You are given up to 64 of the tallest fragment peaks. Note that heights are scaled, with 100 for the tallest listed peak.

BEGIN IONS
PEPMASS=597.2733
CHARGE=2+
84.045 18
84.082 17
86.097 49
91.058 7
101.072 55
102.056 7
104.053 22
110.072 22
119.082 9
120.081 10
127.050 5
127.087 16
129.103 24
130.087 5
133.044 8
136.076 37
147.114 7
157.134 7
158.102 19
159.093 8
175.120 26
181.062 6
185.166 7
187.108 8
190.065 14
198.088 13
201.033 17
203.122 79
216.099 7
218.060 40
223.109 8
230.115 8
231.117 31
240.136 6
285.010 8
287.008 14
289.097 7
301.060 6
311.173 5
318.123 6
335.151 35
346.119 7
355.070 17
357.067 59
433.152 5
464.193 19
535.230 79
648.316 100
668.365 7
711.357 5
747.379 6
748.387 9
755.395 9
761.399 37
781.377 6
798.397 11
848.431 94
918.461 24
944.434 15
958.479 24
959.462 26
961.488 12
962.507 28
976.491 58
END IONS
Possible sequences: {"GC(+57.02)QSLLAEC(+57.02)R": "confident, 99%"}
Modified residues: carbamidomethylation on C2 and carbamidomethylation on C9 | Formula: C46H80N16O17S2 | Bonds covered: 8 of 9 | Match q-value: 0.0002 | Protein's organism: Enterobacter cloacae | Measured neutral mass: 1192.532 Da | Residues the ladder does not order: G1-C2
Peaks accounted for: 84.045 [imm E-H2O], 86.097 [imm L/I], 101.072 [imm Q], 102.056 [imm E], 133.044 [imm C(cam)], 175.120 [y1], 190.065 [a2], 198.088 [int(QS-H2O)], 216.099 [int(QS)], 218.060 [b2], 289.097 [int(C(+57.02)Q)], 318.123 [a3], 335.151 [y2], 346.119 [b3], 433.152 [b4], 464.193 [y3], 535.230 [y4], 648.316 [y5], 761.399 [y6], 848.431 [y7], 958.479 [y8-H2O], 959.462 [y8-NH3], 976.491 [y8]

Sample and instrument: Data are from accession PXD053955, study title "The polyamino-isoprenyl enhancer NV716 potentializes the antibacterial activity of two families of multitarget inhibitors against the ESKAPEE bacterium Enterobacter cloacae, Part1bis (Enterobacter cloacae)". Species: Enterobacter cloacae. Sample conditions: strain: ATCC 23355; material: cell lysate; extract: streptavidin enrichment of click-labelled proteins. Proteins were subjected to digestion with trypsin. Data acquired on Q Exactive Plus. Note that fragments of known charge are reported as if singly charged.